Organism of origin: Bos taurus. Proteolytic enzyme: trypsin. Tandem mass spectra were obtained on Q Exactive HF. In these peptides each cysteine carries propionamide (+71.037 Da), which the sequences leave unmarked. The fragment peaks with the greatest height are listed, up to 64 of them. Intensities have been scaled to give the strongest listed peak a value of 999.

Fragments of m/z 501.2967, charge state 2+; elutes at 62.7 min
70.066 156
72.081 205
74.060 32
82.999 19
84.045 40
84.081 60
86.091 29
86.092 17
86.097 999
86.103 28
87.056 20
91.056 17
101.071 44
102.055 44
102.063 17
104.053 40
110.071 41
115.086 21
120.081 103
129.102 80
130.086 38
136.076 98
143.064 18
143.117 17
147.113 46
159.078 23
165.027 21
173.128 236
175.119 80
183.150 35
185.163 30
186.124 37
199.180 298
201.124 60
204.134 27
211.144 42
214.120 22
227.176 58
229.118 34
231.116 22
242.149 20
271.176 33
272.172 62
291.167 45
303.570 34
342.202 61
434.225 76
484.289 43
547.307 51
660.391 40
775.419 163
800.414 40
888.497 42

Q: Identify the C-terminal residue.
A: K, that is, lysine.

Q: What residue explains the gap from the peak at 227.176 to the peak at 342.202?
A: Peak-to-peak difference 115.026; matches aspartate (D), residue mass 115.027.

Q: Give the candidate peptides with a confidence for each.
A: ILDLIE[Methyl]SGK - 90%

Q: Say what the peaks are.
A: K-NH3 immonium at 84.08, L/I immonium at 86.10, y1-H2O at 129.10, y1-NH3 at 130.09, y1 at 147.11, y2-H2O at 186.12, a2 at 199.18, LD-CO internal at 201.12, y2 at 204.13, b2 at 227.18, LD internal at 229.12, y3 at 291.17, b3 at 342.20, y4 at 434.23, y5 at 547.31, y6 at 660.39, y7 at 775.42, y8 at 888.50

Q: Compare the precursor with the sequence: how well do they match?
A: Since the calculated m/z is 501.2975, the error works out to -1.6 ppm.